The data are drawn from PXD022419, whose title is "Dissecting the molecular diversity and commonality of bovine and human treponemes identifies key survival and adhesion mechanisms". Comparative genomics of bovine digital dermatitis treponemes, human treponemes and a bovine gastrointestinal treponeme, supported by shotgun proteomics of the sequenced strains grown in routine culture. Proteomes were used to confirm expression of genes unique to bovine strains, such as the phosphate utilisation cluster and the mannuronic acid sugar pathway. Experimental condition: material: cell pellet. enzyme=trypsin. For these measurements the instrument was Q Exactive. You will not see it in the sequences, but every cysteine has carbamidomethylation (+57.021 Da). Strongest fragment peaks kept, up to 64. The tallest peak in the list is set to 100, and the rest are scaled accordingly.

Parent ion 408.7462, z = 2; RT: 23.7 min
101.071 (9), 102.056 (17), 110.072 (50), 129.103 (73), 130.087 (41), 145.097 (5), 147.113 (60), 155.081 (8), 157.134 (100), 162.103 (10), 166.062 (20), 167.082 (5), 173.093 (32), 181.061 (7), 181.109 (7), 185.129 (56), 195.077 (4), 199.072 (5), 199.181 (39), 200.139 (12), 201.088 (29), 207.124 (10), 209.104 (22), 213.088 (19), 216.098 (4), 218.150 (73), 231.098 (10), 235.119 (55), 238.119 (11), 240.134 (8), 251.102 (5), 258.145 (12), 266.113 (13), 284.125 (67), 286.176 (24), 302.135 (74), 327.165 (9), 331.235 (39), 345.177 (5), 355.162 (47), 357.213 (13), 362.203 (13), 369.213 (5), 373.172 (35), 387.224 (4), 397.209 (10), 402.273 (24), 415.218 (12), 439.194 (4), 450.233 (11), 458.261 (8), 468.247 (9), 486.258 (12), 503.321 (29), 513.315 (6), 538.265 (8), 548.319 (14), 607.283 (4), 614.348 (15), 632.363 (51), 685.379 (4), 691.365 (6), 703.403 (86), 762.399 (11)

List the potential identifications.
IAETALAK
Probability correct: 99%

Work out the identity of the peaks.
a2 = 157.13; y7 = 703.40; internal AET = 302.14; y2 = 218.15; y1-H2O = 129.10; internal AET-H2O = 284.13; y1 = 147.11; b2 = 185.13; y6 = 632.36; y1-NH3 = 130.09; y3 = 331.24; internal AETA = 373.17; internal TA = 173.09; internal AE = 201.09; y5 = 503.32; y4 = 402.27; a3 = 286.18; internal ET-H2O = 213.09; imm(E) = 102.06; y6-H2O = 614.35; internal TALA = 357.21; y2-H2O = 200.14; b4 = 415.22; b5 = 486.26; b4-H2O = 397.21; internal ET = 231.10; b5-H2O = 468.25; internal TA-H2O = 155.08; a5 = 458.26; internal TA-CO = 145.10; a4 = 387.22

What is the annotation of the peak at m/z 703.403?
m/z 703.403 represents y7, namely the last 7 residues (AETALAK), charge 1+.